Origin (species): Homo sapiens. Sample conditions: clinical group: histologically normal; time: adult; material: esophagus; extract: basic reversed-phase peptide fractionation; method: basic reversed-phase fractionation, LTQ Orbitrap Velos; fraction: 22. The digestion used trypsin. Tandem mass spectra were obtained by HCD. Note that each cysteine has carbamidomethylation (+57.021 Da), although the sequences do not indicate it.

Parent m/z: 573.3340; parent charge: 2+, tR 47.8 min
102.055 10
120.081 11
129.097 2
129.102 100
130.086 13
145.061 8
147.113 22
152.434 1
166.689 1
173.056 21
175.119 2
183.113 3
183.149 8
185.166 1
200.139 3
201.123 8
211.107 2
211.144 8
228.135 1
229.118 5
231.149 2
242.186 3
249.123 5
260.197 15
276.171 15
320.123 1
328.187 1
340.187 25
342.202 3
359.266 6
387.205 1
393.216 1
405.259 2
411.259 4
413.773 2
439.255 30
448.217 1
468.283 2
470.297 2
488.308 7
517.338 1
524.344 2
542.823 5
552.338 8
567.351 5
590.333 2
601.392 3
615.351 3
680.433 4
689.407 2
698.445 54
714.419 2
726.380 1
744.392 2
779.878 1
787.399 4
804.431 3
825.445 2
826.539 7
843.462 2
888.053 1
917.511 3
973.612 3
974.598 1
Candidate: (carb)-EFKPIEVLK
Match probability: 0.99
Modified residues: carbamylation on the N-terminus | Chemical formula: C54H88N12O15 | Calculated monoisotopic mass: 1144.6492 Da | Error: +3.7 ppm | Share of listed intensity explained: 76% | Bond coverage: 8 of 8 | From protein: Titin (TTN, Q8WZ42) | Residues: 5325-5333 | Species: Homo sapiens
Fragment matches: E immonium (102.055) | F immonium (120.081) | y1-18 (129.102) | y1-17 (130.086) | a1 (145.061) | y1 (147.113) | b1 (173.056) | y2-18 (242.186) | y2 (260.197) | b2 (320.123) | int. PIE (340.187) | int. IEV (342.202) | y3 (359.266) | y7-17(2+) (405.259) | y7(2+) (413.773) | int. PIEV (439.255) | b3 (448.217) | int. KPIE (468.283) | y4-18 (470.297) | y4 (488.308) | int. PIEVL (552.338) | y5 (601.392) | y6-18 (680.433) | y6 (698.445) | b6 (787.399) | y7 (826.539) | y8 (973.612)